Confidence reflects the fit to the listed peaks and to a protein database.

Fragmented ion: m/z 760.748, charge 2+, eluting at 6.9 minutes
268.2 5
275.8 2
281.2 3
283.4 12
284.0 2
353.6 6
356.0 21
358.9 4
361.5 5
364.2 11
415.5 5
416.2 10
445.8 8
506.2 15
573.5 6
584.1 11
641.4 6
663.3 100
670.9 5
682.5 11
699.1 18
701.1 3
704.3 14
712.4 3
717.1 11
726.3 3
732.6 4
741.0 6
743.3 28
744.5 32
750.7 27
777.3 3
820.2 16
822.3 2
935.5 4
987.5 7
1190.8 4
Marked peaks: no assignments
Call: none found

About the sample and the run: The sample was sourced from Homo sapiens. Recorded for this sample: strain: HEK293T; material: Flag-immunopurified G6PD from cells; genotype: G6PD site-specific acetyl-lysine K432; extract: in-gel trypsin digest of G6PD band. The digesting enzyme was trypsin. The spectra come from LTQ Orbitrap, and fragmentation was by CID. Expect fragment mass errors of up to 0.5 m/z.